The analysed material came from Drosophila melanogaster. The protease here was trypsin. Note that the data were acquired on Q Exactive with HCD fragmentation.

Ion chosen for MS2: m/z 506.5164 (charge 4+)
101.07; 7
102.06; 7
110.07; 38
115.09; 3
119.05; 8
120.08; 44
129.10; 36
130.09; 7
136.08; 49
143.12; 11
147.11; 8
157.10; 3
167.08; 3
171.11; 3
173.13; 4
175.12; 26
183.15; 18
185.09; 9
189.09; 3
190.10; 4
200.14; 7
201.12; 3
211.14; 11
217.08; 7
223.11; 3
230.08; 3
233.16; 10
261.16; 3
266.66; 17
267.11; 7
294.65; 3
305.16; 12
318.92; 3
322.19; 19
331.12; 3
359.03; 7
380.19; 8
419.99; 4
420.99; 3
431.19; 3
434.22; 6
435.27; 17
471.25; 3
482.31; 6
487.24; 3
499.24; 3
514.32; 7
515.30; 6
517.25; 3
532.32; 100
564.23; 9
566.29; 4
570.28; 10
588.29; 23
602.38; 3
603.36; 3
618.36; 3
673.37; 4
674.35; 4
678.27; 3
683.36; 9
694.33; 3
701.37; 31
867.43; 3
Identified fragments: a1 = 102.06, immonium H = 110.07, immonium F = 120.08, immonium Y = 136.08, internal-PS-28 = 157.10, internal-PS-18 = 167.08, y1 = 175.12, internal-IP-28 = 183.15, internal-PS = 185.09, internal-TD-28 = 189.09, internal-IP = 211.14, internal-TD = 217.08, internal-DN = 230.08, internal-IF-28 = 233.16, internal-IF = 261.16, y4^2 = 266.66, b2 = 267.11, b5^2 = 294.65, y2-17 = 305.16, y2 = 322.19, internal-TDN = 331.12, b3 = 380.19, y3 = 435.27, b4-18 = 499.24, y4-17 = 515.30, b4 = 517.25, y4 = 532.32, internal-PSYTD = 564.23, b10-18^2 = 566.29, b5-18 = 570.28, b5 = 588.29, a6 = 673.37, internal-PSYTDN = 678.27, b6-18 = 683.36, b6 = 701.37
Matches:
  EHLHAIPSYTDNLPIFR, 99%
Mods: none | Mass error: +2.1 ppm | Matched intensity: 76% | Cleavages seen: 9 of 16 | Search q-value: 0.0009 | Protein match: LD40415p (Dmel\CG14005, Q9VMM4) | Residues: 26-42